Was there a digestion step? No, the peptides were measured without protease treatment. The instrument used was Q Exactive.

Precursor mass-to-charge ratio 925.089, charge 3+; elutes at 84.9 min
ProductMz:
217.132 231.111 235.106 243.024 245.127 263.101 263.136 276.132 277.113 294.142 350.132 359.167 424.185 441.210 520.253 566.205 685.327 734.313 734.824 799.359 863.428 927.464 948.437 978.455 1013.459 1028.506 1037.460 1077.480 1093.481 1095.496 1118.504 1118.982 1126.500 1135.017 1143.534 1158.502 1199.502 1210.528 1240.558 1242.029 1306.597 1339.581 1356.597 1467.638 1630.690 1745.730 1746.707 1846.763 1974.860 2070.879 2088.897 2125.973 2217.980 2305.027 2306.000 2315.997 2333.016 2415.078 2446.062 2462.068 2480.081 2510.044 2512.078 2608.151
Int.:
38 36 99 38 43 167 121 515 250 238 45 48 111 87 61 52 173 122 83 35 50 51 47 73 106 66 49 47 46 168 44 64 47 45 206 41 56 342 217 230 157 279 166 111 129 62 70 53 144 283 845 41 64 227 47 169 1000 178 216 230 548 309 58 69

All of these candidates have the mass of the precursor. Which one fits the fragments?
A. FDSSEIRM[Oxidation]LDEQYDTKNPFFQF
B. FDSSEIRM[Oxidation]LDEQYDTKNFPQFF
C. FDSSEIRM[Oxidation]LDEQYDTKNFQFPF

A fits best. Matched b and y ions by option: 25 for A, 22 for B and 21 for C.

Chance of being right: 0.99
Peak labels: PF-CO internal 217.132, a2 235.106, PF internal 245.127, b2 263.101, y2-H2O 276.132, y2-NH3 277.113, y2 294.142, b3 350.132, NPF internal 359.167, y3-NH3 424.185, y3 441.210, PFFQ internal 520.253, b5 566.205, y5 685.327, b12^2 734.313, y6 799.359, y7 927.464, y8 1028.506, b9-H2O 1077.480, b18^2 1093.481, b9 1095.496, y9-NH3 1126.500, y9 1143.534, b19-NH3^2 1158.502, b10 1210.528, b20^2 1240.558, y10 1306.597, b11 1339.581, b12 1467.638, b13 1630.690, b14 1745.730, b15 1846.763, b16 1974.860, b17-H2O 2070.879, b17 2088.897, a19 2305.027, b19-NH3 2315.997, b19 2333.016, b20-H2O 2462.068, b20 2480.081, b21 2608.151